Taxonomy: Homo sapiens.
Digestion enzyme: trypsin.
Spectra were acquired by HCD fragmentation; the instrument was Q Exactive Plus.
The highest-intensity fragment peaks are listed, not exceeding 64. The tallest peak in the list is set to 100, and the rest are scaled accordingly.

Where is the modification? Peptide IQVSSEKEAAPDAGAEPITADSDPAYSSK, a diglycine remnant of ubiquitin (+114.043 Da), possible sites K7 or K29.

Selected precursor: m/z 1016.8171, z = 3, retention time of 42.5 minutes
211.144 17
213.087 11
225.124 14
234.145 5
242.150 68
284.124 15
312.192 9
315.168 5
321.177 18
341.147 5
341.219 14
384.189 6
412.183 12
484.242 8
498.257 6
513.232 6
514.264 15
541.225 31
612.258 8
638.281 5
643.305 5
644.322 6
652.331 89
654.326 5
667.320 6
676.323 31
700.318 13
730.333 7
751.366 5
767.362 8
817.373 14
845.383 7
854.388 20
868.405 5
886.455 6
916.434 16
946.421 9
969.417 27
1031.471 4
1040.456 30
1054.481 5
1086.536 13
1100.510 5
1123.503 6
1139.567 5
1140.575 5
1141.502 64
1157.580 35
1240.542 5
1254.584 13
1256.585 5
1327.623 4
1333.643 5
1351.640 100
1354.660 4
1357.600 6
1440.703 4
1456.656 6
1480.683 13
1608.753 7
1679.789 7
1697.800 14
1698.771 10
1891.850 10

With the modification at K7, the peptide reads IQVSSEK(gg)EAAPDAGAEPITADSDPAYSSK. K7, not K29, is consistent with y6 at 652.331, y11 at 1141.502 and y13 at 1351.640.

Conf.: 99%
Peaks accounted for:
m/z 211.14: internal PI
m/z 213.09: internal PD
m/z 225.12: b2-17
m/z 234.15: y2
m/z 242.15: b2
m/z 284.12: internal APD
m/z 312.19: internal PIT
m/z 315.17: internal QVS
m/z 321.18: y3
m/z 341.15: internal PDAG
m/z 341.22: b3
m/z 412.18: internal PDAGA
m/z 484.24: y4
m/z 498.26: b5-17
m/z 514.26: internal K(gg)EAA
m/z 541.23: internal PDAGAE
m/z 644.32: b6
m/z 652.33: y6
m/z 667.32: y13-18^2
m/z 676.32: y13^2
m/z 767.36: y7
m/z 854.39: y8
m/z 886.46: b7
m/z 969.42: y9
m/z 1040.46: y10
m/z 1086.54: b9
m/z 1123.50: y11-18
m/z 1139.57: b10-18
m/z 1140.58: b10-18 isotope
m/z 1141.50: y11
m/z 1157.58: b10
m/z 1254.58: y12
m/z 1351.64: y13
m/z 1440.70: b13
m/z 1480.68: y14
m/z 1608.75: y16
m/z 1679.79: y17
m/z 1697.80: b16
m/z 1891.85: y19